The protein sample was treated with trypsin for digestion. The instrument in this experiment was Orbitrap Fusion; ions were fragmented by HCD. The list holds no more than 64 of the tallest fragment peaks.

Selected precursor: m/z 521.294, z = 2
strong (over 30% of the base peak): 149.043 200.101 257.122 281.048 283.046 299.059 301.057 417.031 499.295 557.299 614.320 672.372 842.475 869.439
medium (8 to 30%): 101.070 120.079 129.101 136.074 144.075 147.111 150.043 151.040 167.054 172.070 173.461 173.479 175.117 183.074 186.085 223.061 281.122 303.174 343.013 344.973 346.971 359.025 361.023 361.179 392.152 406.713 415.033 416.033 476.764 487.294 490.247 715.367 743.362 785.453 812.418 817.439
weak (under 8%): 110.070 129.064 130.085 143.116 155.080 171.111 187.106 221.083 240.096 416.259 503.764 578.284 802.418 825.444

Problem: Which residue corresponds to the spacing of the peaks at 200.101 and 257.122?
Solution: The peaks are 57.021 apart, matching glycine (G) with residue mass 57.021.

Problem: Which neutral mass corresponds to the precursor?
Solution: By the relation M = (m/z − 1.00728) × 2, M is 1040.573 Da.

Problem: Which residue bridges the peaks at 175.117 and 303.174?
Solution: Gap of 128.057 observed, consistent with residue mass 128.059 for glutamine (Q).

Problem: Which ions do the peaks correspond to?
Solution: 175.117 -> y1 +R, 303.174 -> y2 +Q, 416.259 -> y3 +L, 487.294 -> y4 +A, 672.372 -> y6 +GQ, 785.453 -> y7 +L, 842.475 -> y8 +G, 200.101 -> b2 +AQ, 257.122 -> b3 +G, 825.444 -> y8-NH3, 183.074 -> b2-NH3, 240.096 -> b3-NH3, 101.070 -> immonium Q

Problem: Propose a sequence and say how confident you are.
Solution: AQGLGQALQR
Confidence in the match: 0.99

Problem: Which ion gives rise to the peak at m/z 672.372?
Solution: The ion observed at m/z 672.372 is y6. It represents the last 6 residues (GQALQR), charge 1+.